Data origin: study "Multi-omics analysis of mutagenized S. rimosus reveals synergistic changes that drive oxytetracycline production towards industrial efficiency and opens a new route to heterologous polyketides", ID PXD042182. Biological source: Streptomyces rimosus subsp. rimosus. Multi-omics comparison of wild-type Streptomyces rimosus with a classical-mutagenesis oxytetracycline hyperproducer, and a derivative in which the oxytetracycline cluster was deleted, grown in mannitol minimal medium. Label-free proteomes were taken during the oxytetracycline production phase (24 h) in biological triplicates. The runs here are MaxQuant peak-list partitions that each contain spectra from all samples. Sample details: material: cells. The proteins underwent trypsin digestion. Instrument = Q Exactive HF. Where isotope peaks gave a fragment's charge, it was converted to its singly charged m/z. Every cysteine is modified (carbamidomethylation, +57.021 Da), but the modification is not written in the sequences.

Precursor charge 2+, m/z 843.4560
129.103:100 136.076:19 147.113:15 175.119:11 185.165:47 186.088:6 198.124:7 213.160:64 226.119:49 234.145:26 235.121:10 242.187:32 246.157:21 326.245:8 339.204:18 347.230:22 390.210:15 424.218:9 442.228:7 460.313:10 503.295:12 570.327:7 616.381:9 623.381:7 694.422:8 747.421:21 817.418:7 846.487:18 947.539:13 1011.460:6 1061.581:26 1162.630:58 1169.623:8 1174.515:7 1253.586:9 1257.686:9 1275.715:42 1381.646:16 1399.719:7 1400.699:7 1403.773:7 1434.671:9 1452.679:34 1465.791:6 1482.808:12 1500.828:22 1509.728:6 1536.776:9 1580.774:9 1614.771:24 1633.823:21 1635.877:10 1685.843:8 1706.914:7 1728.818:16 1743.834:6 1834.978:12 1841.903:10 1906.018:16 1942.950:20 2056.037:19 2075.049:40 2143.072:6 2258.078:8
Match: ANPQLTNTVMIISQR 99%
Modifications: none | Formula: C71H124N22O23S | Theoretical neutral mass: 1684.8930 Da | Precursor mass error: +2.6 ppm | Explained intensity: 26% | Organism: Streptomyces rimosus | Precursor neutral mass: 1684.897 Da | Order not fixed by the main ion series: A1-N2, S13-Q14
Matched peaks:
1162.630  y10
1275.715  y11
1061.581  y9
1500.828  y13
747.421  y6
846.487  y7
339.204  PQL internal
390.210  y3
947.539  y8
1482.808  y13-H2O
503.295  y4
175.119  y1
616.381  y5
1403.773  y12
186.088  b2